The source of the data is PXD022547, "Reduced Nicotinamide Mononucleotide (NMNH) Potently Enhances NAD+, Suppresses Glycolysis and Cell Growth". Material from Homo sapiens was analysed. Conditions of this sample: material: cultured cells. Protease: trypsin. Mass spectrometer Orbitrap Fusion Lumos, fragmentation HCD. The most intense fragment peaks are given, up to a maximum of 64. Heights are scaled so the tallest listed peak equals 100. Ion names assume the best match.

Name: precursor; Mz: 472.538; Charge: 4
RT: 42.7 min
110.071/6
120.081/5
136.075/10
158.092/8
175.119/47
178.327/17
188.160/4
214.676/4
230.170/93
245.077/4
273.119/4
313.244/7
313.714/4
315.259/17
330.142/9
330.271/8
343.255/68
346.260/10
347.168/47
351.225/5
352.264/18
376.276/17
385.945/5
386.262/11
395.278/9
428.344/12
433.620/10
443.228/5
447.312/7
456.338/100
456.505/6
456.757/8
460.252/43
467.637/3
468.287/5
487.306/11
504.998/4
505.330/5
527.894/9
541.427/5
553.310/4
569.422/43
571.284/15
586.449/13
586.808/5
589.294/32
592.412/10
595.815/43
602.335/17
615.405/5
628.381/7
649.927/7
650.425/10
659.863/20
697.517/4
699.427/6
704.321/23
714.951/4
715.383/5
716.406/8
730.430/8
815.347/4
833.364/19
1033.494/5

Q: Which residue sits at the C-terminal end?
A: Residue: arginine (R).

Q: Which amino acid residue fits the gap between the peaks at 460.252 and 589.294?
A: With a residue mass of 129.043, glutamate (E) matches the gap of 129.042.

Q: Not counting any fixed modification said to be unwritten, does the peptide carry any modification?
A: Yes, the peptide is modified: a TMT 6/10/11-plex tag on K4 and a TMT 6/10/11-plex tag on K5.

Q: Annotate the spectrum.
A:
intact tag: 230.170
y1+: 175.119
y3+: 347.168
y8++: 595.815
y4+: 460.252
y5+: 589.294
y6+: 704.321
y7+: 833.364
b5+++: 352.264
internal-K(tmt)ED: 602.335
y5-H2O+: 571.284
b6++: 592.412
b7+++: 433.620
b7++ 13C: 650.425
b5++: 527.894
y3-NH3+: 330.142
b6+++: 395.278
y1-NH3+: 158.092
b7++: 649.927
y4-NH3+: 443.228
p-NH3++++: 468.287
y8-H2O++: 586.808
y7-H2O+: 815.347
y2-NH3+: 273.119
b4+: 697.517

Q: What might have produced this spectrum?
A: LILK(tmt)K(tmt)EDELGDR [99%]

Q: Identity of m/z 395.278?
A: That's b6+++ at m/z 395.278, in other words the first 6 residues (LILKKE), charge 3+.

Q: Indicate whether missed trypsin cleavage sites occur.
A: Missed cleavages: 2; C-terminal to K4 and K5.

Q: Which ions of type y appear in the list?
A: y1, y3, y4, y5, y6, y7 and y8.

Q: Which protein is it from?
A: Interleukin-18 (IL18, Q14116), residues 172 to 183.